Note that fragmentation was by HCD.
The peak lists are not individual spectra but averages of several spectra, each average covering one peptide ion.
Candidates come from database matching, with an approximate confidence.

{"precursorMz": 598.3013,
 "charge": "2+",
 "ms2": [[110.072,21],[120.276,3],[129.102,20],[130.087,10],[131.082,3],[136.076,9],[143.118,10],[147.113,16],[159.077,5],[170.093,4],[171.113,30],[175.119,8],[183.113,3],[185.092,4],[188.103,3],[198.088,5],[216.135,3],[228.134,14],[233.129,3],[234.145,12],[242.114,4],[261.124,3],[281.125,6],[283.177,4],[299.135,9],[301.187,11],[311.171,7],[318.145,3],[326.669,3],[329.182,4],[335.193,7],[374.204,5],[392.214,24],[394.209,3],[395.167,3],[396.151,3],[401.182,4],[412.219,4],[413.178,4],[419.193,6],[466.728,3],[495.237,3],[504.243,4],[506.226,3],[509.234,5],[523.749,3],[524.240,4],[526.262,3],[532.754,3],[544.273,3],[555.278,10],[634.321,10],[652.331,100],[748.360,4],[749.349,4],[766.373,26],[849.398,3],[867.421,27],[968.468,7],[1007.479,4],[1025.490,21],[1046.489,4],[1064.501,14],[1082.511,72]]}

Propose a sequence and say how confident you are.
IGGTTNPYGTSK [99%]

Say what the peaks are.
129.102 is y1-18, 130.087 is y1-17, 131.082 is internal GT-28, 136.076 is imm. Y, 143.118 is a2, 147.113 is y1, 159.077 is internal GT, 171.113 is b2, 216.135 is y2-18, 228.134 is b3, 233.129 is internal PY-28, 234.145 is y2, 261.124 is internal PY, 301.187 is a4, 311.171 is b4-18, 318.145 is internal PYG, 326.669 is y6^2, 329.182 is b4, 335.193 is y3, 374.204 is y4-18, 392.214 is y4, 412.219 is b5-18, 419.193 is internal PYGT, 504.243 is y10-18^2, 506.226 is internal PYGTS, 526.262 is b6-18, 532.754 is y11-18^2, 544.273 is b6, 555.278 is y5, 634.321 is y6-18, 652.331 is y6, 748.360 is y7-18, 749.349 is y7-17, 766.373 is y7, 867.421 is y8, 968.468 is y9, 1007.479 is y10-18, 1025.490 is y10, 1064.501 is y11-18, 1082.511 is y11